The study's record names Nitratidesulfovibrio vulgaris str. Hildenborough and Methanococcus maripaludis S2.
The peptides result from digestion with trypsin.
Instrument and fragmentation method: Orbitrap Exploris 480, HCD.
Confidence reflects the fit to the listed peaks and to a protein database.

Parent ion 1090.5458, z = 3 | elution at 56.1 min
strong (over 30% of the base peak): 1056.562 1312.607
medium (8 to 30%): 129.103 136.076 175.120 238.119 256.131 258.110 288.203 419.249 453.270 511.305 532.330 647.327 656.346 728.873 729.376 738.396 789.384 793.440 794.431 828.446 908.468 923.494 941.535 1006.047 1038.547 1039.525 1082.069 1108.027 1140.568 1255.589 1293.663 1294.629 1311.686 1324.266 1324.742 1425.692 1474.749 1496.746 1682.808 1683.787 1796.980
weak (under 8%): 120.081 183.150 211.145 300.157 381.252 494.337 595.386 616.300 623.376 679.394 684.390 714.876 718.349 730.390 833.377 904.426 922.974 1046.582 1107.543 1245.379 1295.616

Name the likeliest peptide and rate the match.
ESGVKDIVLDPGTYIGEAIGDTMDNFIMIR
Reliability: 99%

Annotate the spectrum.
1312.607: y11; 1056.562: b10; 729.376: b7; 419.249: y3; 136.076: imm Y; 941.535: b9; 1255.589: y10; 1140.568: y9; 1425.692: y12; 1039.525: y8; 175.120: y1; 828.446: b8; 908.468: y7; 238.119: PGT-H2O internal; 1682.808: y15; 793.440: y6; 728.873: b14-H2O++; 1038.547: b10-H2O; 1496.746: y13; 1293.663: b13-H2O; 288.203: y2; 258.110: GEA internal; 532.330: y4; 256.131: PGT internal; 1311.686: b13; 1474.749: b14; 794.431: b15++; 656.346: b13++; 1107.543: y20++; 679.394: y5; 922.974: b18++; 300.157: IGE internal; 120.081: imm F; 833.377: y15-NH3++; 616.300: b6